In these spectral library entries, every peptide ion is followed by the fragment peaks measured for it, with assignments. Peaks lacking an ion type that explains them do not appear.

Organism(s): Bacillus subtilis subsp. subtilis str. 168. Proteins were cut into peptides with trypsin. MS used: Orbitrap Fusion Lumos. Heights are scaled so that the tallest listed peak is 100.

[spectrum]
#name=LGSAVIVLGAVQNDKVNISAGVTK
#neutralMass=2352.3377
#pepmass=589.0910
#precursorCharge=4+
                  mz Relative intensity %                label
             129.102                   13               y1-H2O
             143.118                    4                   a2
             147.113                    5                   y1
             185.165                    7           int. VI-CO
             213.159                    5              int. VI
             240.134                    4               b3-H2O
             248.161                    4                   y2
             400.254                    6                   a5
             428.249                   14                   b5
             475.287                    4                   y5
             523.323                    5               b6-H2O
             541.334                   28                   b6
             562.320                   14                   y6
             571.987                   12              y17(3+)
             584.835                    5         prec-NH3(4+)
             612.407                    5                   a7
             622.391                    7               b7-H2O
             623.341                    6              y12(2+)
             623.845                    8            y12(2+)+i
             640.403                   27                   b7
             675.401                    6                   y7
             678.367                    8          y13-H2O(2+)
             678.860                   14          y13-NH3(2+)
             687.372                   30              y13(2+)
             736.906                   15              y14(2+)
             772.424                   11              y15(2+)
             789.444                    7                   y8
             792.421                    7          y16-NH3(2+)
             800.936                  100              y16(2+)
             810.510                    4                   b9
             857.477                   18              y17(2+)
             857.979                   23            y17(2+)+i
             881.545                    7                  b10
Match probability: 99%

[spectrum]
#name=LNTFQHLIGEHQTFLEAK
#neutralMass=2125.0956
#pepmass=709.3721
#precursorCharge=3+
                  mz Relative intensity %                label
             200.139                   14                   a2
             211.108                   17               b2-NH3
             218.150                   73                   y2
             228.134                   42                   b2
             251.150                    8              int. HL
             311.171                    9               b3-H2O
             329.182                   26                   b3
             347.193                   15                   y3
             487.259                   13               y8(2+)
             580.291                   28              y10(2+)
             607.344                    9                   y5
             633.664                   52              y16(3+)
             636.833                   15              y11(2+)
             645.833                   18              b11(2+)
             671.678                   41              y17(3+)
             693.375                   14              y12(2+)
             703.369                  100         prec-H2O(3+)
             760.387                   11              b13(2+)
             761.904                   51              y13(2+)
             816.928                   17          y14-H2O(2+)
             817.422                   27          y14-NH3(2+)
             824.915                    9          b14-H2O(2+)
             825.418                   11        b14-H2O(2+)+i
             825.929                   15              y14(2+)
             836.450                   28                   y7
             854.451                   15                   b7
             890.463                   13              b15(2+)
             899.467                   44              y15(2+)
             940.988                   14          y16-H2O(2+)
             946.476                   11          b16-NH3(2+)
             949.991                   97              y16(2+)
             954.982                   73              b16(2+)
             967.535                   20                   b8
             990.501                   18              b17(2+)
            1007.014                   19              y17(2+)
            1153.600                   13                  b10
            1159.574                   37                  y10
            1272.657                   19                  y11
            1385.744                   12                  y12
Match probability: 99%

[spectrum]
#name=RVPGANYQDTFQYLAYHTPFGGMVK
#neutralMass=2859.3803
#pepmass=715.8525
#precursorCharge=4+
                  mz Relative intensity %                label
             256.177                   37                   b2
             276.134                    8              int. FQ
             292.130                    8              int. YQ
             298.169                   11               b6(2+)
             379.701                   37               b7(2+)
             410.251                    8                   b4
             443.730                    9               b8(2+)
             444.232                    9             b8(2+)+i
             453.293                    9                   a5
             481.288                   22                   b5
             503.224                    7           int. PGANY
             543.254                   12          b10-NH3(2+)
             551.767                   26              b10(2+)
             586.959                   12              y15(3+)
             595.331                   94                   b6
             604.299                   15              y11(2+)
             616.296                    8          b11-H2O(2+)
             631.284                   15          int. PGANYQ
             660.843                   10              y12(2+)
             701.669                   12              y18(3+)
             702.005                   17            y18(3+)+i
             711.350                   17         prec-H2O(4+)
             711.599                   58         prec-NH3(4+)
             711.850                   31       prec-NH3(4+)+i
             735.386                   19                   y7
             742.373                   28              y13(2+)
             742.875                   29            y13(2+)+i
             758.394                   30                   b7
             770.861                    9              b13(2+)
             797.398                   15          y14-H2O(2+)
             797.885                    7          y14-NH3(2+)
             806.403                   31              y14(2+)
             869.076                   13              y23(3+)
             879.937                   36              y15(2+)
             880.439                   59            y15(2+)+i
             886.454                   10                   b8
             930.461                   40              y16(2+)
             978.971                   18          y17-H2O(2+)
             987.974                  100              y17(2+)
            1001.480                   16                   b9
            1043.492                   26          y18-NH3(2+)
            1052.004                   37              y18(2+)
            1207.592                   10                  y11
Match probability: 99%